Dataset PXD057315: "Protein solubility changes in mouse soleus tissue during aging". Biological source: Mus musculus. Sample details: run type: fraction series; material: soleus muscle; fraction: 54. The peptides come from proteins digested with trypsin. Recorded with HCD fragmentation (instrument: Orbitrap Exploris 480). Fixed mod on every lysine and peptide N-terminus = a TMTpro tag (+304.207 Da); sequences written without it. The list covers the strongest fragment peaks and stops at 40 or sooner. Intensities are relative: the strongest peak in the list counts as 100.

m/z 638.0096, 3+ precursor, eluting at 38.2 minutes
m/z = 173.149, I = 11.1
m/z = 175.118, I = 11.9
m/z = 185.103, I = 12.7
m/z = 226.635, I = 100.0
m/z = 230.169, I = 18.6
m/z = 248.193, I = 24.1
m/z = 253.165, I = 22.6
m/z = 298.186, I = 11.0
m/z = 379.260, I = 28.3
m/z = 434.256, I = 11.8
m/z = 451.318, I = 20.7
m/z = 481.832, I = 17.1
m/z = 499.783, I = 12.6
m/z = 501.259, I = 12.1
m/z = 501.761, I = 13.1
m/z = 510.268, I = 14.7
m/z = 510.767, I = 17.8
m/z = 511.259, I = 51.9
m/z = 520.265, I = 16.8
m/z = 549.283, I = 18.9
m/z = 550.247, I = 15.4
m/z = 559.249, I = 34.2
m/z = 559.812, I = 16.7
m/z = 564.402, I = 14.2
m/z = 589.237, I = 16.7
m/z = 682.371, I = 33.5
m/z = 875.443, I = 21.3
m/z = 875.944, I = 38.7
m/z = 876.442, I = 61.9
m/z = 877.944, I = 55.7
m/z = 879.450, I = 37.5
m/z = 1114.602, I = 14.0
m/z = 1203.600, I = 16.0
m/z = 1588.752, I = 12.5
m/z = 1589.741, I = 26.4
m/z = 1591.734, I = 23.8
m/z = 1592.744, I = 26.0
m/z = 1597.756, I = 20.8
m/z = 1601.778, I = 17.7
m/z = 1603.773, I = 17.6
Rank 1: EDGWRGGQEAAK [65%] / EDIHAGGGGARAARGGR [5%] / something else [30%]
More than one peptide fits the precursor and some of the fragments.
Annotated peaks (best match): 253.165 [y2-NH3 2+], 434.256 [b1], 451.318 [y1], 549.283 [b2], 682.371 [y10 2+]